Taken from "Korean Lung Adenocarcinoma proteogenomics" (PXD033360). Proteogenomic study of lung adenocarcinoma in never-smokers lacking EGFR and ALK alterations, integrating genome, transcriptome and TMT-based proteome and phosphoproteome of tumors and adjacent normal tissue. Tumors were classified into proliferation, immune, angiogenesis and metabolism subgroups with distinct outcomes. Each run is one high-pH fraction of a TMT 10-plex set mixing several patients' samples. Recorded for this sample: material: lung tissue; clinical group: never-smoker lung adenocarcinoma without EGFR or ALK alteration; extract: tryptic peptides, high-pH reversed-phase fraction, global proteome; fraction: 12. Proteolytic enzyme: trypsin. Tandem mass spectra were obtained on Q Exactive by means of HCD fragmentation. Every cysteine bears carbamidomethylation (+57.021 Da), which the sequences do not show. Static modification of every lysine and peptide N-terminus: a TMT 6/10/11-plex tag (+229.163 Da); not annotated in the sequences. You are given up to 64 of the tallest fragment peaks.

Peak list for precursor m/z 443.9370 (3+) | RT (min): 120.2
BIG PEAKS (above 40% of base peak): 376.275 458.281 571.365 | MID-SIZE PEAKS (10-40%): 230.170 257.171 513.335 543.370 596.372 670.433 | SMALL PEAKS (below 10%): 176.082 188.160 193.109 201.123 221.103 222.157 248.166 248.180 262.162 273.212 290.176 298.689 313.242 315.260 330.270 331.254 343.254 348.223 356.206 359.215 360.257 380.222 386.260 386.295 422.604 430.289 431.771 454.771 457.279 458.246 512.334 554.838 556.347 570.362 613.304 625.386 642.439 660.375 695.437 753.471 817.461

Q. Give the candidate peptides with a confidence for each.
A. LDIVM[Oxidation]HK
Reliability: almost certain, 99%

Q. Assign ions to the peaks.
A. 230.17 cleaved tag | 257.17 y(2)++ | 315.26 a(1)+ | 343.25 b(1)+ | 348.22 y(4)-CH4SO++ | 376.28 y(1)+ | 380.22 y(4)++ | 422.60 p-CH4SO+++ | 430.29 a(2)+ | 458.28 b(2)+ | 513.34 y(2)+ | 543.37 a(3)+ | 571.37 b(3)+ | 596.37 y(3)-CH4SO+ | 642.44 a(4)+ | 660.38 y(3)+ | 670.43 b(4)+ | 695.44 y(4)-CH4SO+ | 753.47 b(5)-CH4SO+ | 817.46 b(5)+